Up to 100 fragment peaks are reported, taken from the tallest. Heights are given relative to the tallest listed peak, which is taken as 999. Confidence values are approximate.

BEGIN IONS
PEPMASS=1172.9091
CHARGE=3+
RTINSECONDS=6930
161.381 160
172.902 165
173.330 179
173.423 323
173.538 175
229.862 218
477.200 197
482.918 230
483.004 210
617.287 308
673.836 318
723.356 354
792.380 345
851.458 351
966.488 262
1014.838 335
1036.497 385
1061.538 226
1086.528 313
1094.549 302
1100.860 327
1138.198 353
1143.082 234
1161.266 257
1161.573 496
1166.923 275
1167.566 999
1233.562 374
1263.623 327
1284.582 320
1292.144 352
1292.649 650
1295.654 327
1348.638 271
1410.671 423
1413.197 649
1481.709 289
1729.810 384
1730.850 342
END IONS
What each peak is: 851.458 = y7, 966.488 = y8 +D, 1295.654 = y11 +SNK, 1410.671 = y12 +D, 1481.709 = y13 +A, 1729.810 = y15 +FT, 1036.497 = y19^2, 1263.623 = y23^2, 1292.144 = y24^2 +G, 1413.197 = y26^2 +NQ, 477.200 = b4, 1233.562 = b11, 617.287 = b11^2, 673.836 = b12^2 +I, 723.356 = b13^2 +V, 1086.528 = b10-H2O, 1166.923 = p-H2O^3, 1292.649 = y24^2 13C
Plausible peptides:
1) FAEESKNQGLEIVAAEAFTADSNKDFSTQLQK: 90%
Modifications: none | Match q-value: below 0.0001 | From protein: ABC transporter substrate-binding protein (ABID13_001544, A0A3E2VFW0) | Residues: 215-246 | Order not shown by the fragments: F1-E4, S5-K6, N7-Q8, L10-E11, A14-A17, F18-T19, S22-K24, F26-K32

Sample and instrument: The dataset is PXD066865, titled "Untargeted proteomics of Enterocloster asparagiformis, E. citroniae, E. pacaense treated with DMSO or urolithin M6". Sample conditions: material: cell lysate; treatment: vehicle (DMSO); time: 4 h. The digest was prepared with trypsin. For these measurements the instrument was Orbitrap Fusion.